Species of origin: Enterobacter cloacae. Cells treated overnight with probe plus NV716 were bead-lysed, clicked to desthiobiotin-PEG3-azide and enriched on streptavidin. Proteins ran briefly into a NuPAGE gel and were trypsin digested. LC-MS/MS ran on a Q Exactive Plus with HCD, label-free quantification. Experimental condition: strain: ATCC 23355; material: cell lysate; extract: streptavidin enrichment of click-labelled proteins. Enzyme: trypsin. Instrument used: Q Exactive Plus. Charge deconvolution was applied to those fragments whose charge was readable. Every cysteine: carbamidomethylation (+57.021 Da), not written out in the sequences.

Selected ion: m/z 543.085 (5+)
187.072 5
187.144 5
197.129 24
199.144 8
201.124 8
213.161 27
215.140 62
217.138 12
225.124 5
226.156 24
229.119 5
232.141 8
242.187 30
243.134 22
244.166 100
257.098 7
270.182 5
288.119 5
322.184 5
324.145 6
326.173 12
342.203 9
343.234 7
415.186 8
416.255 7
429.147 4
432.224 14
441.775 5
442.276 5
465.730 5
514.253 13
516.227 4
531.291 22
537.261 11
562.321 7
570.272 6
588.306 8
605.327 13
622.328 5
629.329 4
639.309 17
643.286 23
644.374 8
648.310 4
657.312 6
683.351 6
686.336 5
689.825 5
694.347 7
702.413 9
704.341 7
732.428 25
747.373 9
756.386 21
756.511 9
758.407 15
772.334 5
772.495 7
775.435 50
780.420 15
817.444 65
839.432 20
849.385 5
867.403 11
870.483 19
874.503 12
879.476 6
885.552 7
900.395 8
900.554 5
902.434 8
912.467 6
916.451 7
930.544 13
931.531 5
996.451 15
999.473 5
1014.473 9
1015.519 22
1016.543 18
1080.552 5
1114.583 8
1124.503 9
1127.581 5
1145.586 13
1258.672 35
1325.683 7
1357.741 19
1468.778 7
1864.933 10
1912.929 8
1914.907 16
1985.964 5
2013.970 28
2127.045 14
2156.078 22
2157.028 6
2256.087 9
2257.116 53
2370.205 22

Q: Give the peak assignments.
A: 244.17 y2, 343.23 y3, 322.18 y5++, 780.42 y6, 879.48 y7, 1016.54 y8, 1145.59 y9, 1258.67 y10, 1357.74 y11, 1864.93 y15, 2156.08 y18, 2257.12 y19, 2370.21 y20, 213.16 b2, 342.20 b3, 226.16 y2-H2O, 1127.58 y9-H2O, 1468.78 y12-NH3, 839.43 b15-H2O++, 537.26 internal VHHY

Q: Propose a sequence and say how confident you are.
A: VLEITGPHSYEQVLEHVHHYVPK
Estimated confidence: very high

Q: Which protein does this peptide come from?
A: Ribosomal protein uS12 methylthiotransferase RimO (rimO, A0AAW6S2L1), residues 97 to 119.

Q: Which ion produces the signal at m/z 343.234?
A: m/z 343.234 is due to y3, that is, the last 3 residues (VPK), charge 1+.

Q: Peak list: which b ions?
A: b2 and b3.

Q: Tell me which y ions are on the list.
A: y2, y3, y5, y6, y7, y8, y9, y10, y11, y15, y18, y19 and y20.